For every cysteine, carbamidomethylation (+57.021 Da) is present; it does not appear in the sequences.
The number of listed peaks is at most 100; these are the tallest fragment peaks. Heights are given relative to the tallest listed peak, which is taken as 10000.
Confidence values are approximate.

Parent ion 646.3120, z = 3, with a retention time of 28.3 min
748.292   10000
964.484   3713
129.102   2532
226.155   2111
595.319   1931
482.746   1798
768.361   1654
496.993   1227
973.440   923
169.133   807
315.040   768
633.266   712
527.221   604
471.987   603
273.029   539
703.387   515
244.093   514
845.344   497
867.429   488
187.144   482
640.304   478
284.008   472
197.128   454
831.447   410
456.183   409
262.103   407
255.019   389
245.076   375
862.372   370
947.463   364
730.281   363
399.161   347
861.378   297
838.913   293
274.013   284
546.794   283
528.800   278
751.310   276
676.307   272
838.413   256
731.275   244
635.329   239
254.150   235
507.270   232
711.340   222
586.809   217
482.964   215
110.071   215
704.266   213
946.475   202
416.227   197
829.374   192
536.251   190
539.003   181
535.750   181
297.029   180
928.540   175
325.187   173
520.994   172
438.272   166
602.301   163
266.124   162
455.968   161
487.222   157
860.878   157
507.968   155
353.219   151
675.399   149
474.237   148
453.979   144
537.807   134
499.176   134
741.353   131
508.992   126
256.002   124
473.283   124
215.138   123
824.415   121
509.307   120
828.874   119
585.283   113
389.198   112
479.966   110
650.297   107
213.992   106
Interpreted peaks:
| m/z | ion |
|---|---|
| 110.071 | imm H |
| 169.133 | int PV-CO |
| 197.128 | int PV |
| 226.155 | int PK |
| 244.093 | y2-H2O |
| 245.076 | y2-NH3 |
| 254.150 | int PVG |
| 262.103 | y2 |
| 266.124 | int HQ |
| 325.187 | int PVGA |
| 389.198 | b3 |
| 399.161 | y3 |
| 438.272 | int PVGAL |
| 456.183 | y4 |
| 474.237 | y10-NH3(2+) |
| 482.746 | y10(2+) |
| 487.222 | b8(2+) |
| 509.307 | int PVGALA |
| 527.221 | y5 |
| 535.750 | b9(2+) |
| 536.251 | b9(2+) 13C |
| 546.794 | y11(2+) |
| 585.283 | b10(2+) |
| 586.809 | y12-NH3(2+) |
| 595.319 | y12(2+) |
| 633.266 | b5 |
| 640.304 | y6 |
| 711.340 | y7 |
| 730.281 | b6-H2O |
| 748.292 | b6 |
| 768.361 | y8 |
| 838.413 | b16(2+) |
| 838.913 | b16(2+) 13C |
| 845.344 | b7 |
| 867.429 | y9 |
| 946.475 | y10-H2O |
| 947.463 | y10-NH3 |
| 964.484 | y10 |
| 973.440 | b8 |
Sequences that fit:
#1 TMREDDPKPVGALAGHQD	high
Modified residues: none
Explained intensity: 69%
Backbone bonds with an ion: 13 of 17
Organism: Homo sapiens
Observed mass: 1935.914 Da
Residues the ladder does not order: T1-R3, E4-D5, Q17-D18

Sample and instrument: The sample derives from Homo sapiens. Fragmentation method: HCD.